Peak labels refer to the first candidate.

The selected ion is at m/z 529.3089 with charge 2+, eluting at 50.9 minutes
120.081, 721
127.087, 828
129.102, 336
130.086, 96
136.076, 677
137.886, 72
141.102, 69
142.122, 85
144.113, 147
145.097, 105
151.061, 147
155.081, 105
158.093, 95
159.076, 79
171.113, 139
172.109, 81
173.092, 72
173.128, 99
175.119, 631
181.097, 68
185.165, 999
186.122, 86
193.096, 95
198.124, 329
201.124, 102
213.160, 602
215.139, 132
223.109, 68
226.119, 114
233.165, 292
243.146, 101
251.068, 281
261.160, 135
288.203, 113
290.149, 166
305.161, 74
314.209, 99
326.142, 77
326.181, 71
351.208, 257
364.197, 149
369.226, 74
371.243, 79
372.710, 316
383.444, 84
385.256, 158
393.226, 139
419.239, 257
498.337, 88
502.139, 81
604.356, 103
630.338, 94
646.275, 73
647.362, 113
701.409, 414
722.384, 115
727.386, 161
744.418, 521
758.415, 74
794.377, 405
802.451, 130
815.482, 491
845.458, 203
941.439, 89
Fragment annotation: 175.119 is y1, 419.239 is y3, 647.362 is y5, 744.418 is y6, 372.710 is y6^2, 845.458 is y7, 213.160 is b2, 314.209 is b3, 158.093 is y1-17, 305.161 is y2-17, 630.338 is y5-17, 727.386 is y6-17, 364.197 is y6-17^2, 185.165 is a2, 326.181 is internal PGK(carb), 120.081 is imm. F
Top hit: VLTPGK(carb)PFR (high)
Chemical formula: C49H80N14O12 | Stretches of unproven order: V1-L2, G5-K6, P7-F8

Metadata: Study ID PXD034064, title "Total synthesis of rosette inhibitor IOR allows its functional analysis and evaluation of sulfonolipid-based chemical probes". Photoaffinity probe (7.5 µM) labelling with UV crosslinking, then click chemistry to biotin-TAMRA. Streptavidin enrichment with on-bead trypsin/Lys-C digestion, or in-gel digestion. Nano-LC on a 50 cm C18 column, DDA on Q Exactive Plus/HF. Protease for the digest: trypsin.